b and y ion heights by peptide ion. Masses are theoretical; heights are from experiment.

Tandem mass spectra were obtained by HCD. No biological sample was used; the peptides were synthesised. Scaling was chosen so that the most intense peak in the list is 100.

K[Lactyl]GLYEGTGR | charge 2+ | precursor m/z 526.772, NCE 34
175.119, 100 (y1)
232.140, 12 (y2)
258.145, 30 (b2)
333.188, 2 (y3)
371.229, 38 (b3)
390.210, 31 (y4)
519.252, 28 (y5)
682.315, 60 (y6)
795.400, 33 (y7)
852.421, 65 (y8)
878.425, 2 (b8)

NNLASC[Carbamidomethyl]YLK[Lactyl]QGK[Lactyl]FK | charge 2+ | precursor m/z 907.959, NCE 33
147.113, 12 (y1)
229.093, 100 (b2)
294.181, 17 (y2)
342.177, 65 (b3)
413.214, 7 (b4)
494.297, 15 (y3)
500.246, 3 (b5)
551.319, 43 (y4)
679.377, 32 (y5)
879.493, 44 (y6)
992.578, 23 (y7)
1155.641, 26 (y8)

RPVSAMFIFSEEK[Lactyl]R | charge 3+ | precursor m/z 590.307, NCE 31
175.119, 23 (y1)
317.164, 1 (y4^2+)
321.673, 3 (b6^2+)
353.230, 1 (b3)
360.680, 1 (y5^2+)
375.235, 19 (y2)
395.207, 10 (b7^2+)
434.214, 10 (y6^2+)
440.262, 2 (b4)
451.749, 3 (b8^2+)
504.278, 21 (y3)
511.299, 15 (b5)
568.800, 2 (b10^2+)
633.320, 31 (y4)
633.321, 31 (b11^2+)
642.339, 50 (b6)
697.842, 1 (b12^2+)
720.352, 98 (y5)
758.379, 1 (y12^2+)
789.408, 100 (b7)
867.421, 83 (y6)
902.492, 37 (b8)
980.505, 18 (y7)
1049.560, 3 (b9)
1127.573, 2 (y8)
1265.635, 1 (b11)

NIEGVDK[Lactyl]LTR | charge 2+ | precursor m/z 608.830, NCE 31
175.119, 24 (y1)
228.134, 39 (b2)
276.167, 11 (y2)
352.701, 1 (y5^2+)
357.177, 6 (b3)
389.251, 6 (y3)
414.198, 6 (b4)
495.267, 3 (y8^2+)
551.809, 3 (y9^2+)
589.367, 12 (y4)
704.394, 23 (y5)
803.462, 4 (y6)
828.410, 43 (b7)
860.484, 47 (y7)
941.494, 1 (b8)
989.526, 100 (y8)
1042.542, 1 (b9)
1102.610, 1 (y9)

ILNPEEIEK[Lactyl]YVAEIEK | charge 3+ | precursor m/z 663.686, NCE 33
147.113, 26 (y1)
227.175, 43 (b2)
276.155, 26 (y2)
341.218, 21 (b3)
389.239, 37 (y3)
518.282, 28 (y4)
526.287, 9 (y8^2+)
567.314, 6 (b5)
589.319, 95 (y5)
688.388, 91 (y6)
696.356, 32 (b6)
809.440, 17 (b7)
824.919, 7 (y13^2+)
851.451, 100 (y7)
938.483, 19 (b8)
1051.567, 23 (y8)
1138.599, 7 (b9)
1180.610, 19 (y9)

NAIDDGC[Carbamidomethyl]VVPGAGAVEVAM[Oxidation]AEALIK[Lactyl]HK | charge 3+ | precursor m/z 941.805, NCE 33
147.113, 25 (y1)
186.087, 66 (b2)
284.172, 32 (y2)
299.171, 61 (b3)
414.198, 10 (b4)
484.288, 40 (y3)
597.372, 15 (y4)
600.326, 14 (y10^2+)
710.456, 9 (y5)
781.493, 11 (y6)
940.501, 100 (y18^2+)
981.573, 15 (y8)
990.035, 17 (y19^2+)
1128.608, 10 (y9)
1199.645, 27 (y10)
1298.714, 15 (y11)
1427.756, 17 (y12)
1525.695, 13 (b16)
1879.995, 21 (y18)

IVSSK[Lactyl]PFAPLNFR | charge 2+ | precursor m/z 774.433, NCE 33
175.119, 14 (y1)
213.160, 16 (b2)
300.192, 6 (b3)
322.187, 3 (y2)
481.266, 3 (y8^2+)
646.367, 19 (y5)
717.404, 8 (y6)
864.473, 6 (y7)
961.525, 100 (y8)
1161.641, 3 (y9)
1248.674, 7 (y10)
1335.706, 17 (y11)

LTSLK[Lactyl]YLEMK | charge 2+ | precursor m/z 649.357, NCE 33
147.113, 28 (y1)
215.139, 37 (b2)
278.153, 36 (y2)
302.171, 5 (b3)
407.196, 20 (y3)
442.233, 6 (y6^2+)
498.775, 8 (y7^2+)
520.280, 29 (y4)
542.291, 12 (y8^2+)
683.343, 71 (y5)
778.435, 5 (b6)
883.459, 76 (y6)
891.519, 3 (b7)
996.543, 29 (y7)
1083.575, 100 (y8)
1184.623, 26 (y9)